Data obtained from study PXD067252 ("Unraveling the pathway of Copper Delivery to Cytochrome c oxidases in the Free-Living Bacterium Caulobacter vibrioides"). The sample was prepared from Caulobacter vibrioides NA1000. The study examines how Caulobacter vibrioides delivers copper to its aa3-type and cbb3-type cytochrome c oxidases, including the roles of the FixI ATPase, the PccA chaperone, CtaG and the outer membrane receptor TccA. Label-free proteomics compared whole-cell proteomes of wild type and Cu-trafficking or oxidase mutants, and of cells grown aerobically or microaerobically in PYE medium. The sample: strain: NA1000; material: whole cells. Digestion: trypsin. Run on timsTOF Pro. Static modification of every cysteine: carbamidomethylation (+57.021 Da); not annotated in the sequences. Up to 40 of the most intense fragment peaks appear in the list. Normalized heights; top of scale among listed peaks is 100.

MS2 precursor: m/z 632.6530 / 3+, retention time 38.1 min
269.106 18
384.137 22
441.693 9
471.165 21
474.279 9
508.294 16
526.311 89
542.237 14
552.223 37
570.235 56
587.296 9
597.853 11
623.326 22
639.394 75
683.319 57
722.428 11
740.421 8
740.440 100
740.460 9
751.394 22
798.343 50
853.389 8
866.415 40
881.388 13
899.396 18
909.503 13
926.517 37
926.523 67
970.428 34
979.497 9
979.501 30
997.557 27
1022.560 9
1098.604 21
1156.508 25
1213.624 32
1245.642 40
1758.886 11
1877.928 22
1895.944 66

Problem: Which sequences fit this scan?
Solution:
  HMDSVIDTAWTIHTLR (99%)

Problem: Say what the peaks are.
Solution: 526.31 -> y4, 639.39 -> y5, 740.44 -> y6, 926.52 -> y7, 997.56 -> y8, 1098.60 -> y9, 1213.62 -> y10, 1758.89 -> y15, 269.11 -> b2, 384.14 -> b3, 471.17 -> b4, 570.24 -> b5, 683.32 -> b6, 798.34 -> b7, 899.40 -> b8, 970.43 -> b9, 1156.51 -> b10, 508.29 -> y4-H2O, 722.43 -> y6-H2O, 909.50 -> y7-NH3, 552.22 -> b5-H2O, 881.39 -> b8-H2O, 542.24 -> a5, 1895.94 -> prec

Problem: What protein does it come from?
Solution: DUF2170 domain-containing protein (CCNA_02448, A0A0H3C934), residues 71 to 86.